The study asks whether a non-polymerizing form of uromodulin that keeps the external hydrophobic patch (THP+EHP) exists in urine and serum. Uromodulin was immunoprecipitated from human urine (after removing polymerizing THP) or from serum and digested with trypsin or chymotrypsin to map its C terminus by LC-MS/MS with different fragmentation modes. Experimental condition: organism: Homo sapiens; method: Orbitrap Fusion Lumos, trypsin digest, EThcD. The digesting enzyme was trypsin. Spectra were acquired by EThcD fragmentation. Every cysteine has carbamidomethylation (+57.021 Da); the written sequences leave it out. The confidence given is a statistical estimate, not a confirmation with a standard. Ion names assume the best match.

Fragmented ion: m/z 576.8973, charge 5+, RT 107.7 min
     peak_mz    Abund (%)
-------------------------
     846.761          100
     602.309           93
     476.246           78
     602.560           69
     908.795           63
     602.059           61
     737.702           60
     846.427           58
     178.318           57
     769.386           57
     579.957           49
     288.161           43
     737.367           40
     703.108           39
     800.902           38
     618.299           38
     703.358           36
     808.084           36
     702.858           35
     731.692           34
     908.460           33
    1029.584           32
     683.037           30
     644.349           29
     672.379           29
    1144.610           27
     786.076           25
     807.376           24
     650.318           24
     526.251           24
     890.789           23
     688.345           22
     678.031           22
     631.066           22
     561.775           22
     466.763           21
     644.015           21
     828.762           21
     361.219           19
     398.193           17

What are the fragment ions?
mz,ion
361.219,y3
476.246,y4
288.161,y5++
466.763,y8++
683.037,y18+++
672.379,z6
1029.584,z9
1144.610,z10
644.015,z17+++
786.076,z21+++
828.762,z22+++
890.789,z23+++
650.318,b17+++
731.692,b19+++
769.386,b20+++
398.193,c3
526.251,c4
561.775,c10++
800.902,c14++
579.957,c15+++
618.299,c16+++
688.345,c18+++
737.367,c19+++
808.084,c21+++
846.427,c22+++
908.460,c24+++
644.349,z17+++ iso1
737.702,c19+++ iso1
846.761,c22+++ iso1
908.795,c24+++ iso1

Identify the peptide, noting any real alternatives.
HGWQSTHTAVEVLHHDLPFLVDSVR
Posterior probability: 0.99

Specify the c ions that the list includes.
c3, c4, c10, c14, c15, c16, c18, c19, c21, c22 and c24.

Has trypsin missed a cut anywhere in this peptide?
Zero.